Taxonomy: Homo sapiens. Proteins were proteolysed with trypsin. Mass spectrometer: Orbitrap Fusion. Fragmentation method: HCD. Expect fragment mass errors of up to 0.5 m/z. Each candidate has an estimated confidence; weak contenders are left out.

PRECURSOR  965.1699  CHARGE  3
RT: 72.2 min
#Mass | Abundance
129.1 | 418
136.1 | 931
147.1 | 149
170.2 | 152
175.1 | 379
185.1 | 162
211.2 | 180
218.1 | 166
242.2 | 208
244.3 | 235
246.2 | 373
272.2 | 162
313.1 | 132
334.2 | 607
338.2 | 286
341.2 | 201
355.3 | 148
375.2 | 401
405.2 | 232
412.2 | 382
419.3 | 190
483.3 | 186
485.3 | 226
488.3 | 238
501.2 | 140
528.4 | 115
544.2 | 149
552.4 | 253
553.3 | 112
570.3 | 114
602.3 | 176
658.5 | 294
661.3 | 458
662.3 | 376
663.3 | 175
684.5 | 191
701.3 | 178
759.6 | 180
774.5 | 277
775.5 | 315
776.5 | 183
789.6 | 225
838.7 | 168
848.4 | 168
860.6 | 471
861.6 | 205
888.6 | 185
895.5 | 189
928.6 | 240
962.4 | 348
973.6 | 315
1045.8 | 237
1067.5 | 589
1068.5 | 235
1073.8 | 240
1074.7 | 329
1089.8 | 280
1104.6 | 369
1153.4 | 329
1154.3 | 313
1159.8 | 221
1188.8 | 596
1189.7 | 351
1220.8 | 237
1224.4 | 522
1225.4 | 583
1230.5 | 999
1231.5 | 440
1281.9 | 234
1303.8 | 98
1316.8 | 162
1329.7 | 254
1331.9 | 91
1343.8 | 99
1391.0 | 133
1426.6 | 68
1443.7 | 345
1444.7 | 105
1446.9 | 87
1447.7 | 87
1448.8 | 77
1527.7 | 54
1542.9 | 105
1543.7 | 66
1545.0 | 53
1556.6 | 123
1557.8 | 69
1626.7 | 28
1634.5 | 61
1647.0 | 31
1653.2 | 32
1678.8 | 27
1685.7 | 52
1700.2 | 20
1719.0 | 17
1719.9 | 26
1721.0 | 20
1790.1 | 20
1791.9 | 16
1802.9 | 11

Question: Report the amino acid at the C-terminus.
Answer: K = lysine.

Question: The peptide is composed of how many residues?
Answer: Length: 26 residues.

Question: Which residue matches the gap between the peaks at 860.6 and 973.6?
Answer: They sit 113.0 apart, and that matches leucine or isoleucine (L/I) (residue mass 113.1).

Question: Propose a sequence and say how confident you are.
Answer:
1) IGYLAASQSFHEGTDVIMLTTNQIRK: 99%

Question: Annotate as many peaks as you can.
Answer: 129.1: y1-H2O; 136.1: Imm-Y; 147.1: y1; 334.2: b3; 419.3: a4; 544.2: y4; 658.5: y5; 759.6: y6; 789.6: b15++; 860.6: y7; 861.6: y7 M+1; 895.5: b17++; 928.6: y16++; 973.6: y8; 1045.8: y18++; 1104.6: y9; 1153.4: y20++; 1188.8: y21++; 1224.4: y22++; 1316.8: y11; 1343.8: b13-H2O; 1391.0: y25++; 1719.0: y15; 1790.1: b17

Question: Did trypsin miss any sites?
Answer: missed=1; after R25.